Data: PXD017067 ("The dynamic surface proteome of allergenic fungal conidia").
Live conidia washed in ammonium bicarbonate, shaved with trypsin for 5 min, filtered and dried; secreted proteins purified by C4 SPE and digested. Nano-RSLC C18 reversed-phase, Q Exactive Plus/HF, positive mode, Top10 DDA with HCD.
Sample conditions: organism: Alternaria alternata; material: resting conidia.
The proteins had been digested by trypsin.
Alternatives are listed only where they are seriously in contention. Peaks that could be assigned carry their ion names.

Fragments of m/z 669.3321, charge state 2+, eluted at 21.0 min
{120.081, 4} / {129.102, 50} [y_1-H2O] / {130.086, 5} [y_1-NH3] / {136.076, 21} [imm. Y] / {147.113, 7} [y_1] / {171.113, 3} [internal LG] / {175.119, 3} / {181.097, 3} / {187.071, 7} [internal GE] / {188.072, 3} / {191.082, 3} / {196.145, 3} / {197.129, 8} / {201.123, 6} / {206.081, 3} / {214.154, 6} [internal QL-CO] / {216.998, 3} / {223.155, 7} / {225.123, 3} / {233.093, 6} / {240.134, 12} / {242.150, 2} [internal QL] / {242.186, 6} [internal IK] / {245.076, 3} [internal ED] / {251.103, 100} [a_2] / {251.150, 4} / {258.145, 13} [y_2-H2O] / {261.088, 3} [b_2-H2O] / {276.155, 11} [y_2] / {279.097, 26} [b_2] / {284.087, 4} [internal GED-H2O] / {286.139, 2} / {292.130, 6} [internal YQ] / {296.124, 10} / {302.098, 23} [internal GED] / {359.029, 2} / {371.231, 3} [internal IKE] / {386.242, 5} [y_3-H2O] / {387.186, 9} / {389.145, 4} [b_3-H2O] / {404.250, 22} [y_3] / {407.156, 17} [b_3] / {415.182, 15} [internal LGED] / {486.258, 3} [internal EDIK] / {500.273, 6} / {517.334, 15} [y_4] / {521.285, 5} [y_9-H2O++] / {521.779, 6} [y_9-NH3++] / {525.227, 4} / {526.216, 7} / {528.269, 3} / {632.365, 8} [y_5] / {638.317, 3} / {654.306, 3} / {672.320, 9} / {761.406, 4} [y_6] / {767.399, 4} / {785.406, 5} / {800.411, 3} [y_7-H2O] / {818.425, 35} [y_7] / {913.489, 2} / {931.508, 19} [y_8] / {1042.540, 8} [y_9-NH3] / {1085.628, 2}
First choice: DYQLGEDIKEK, 99%
Modifications: none | Elemental formula: C58H92N14O22 | Share of listed intensity explained: 77% | Measured neutral mass: 1336.650 Da | Peptide ends: one end was not made by the enzyme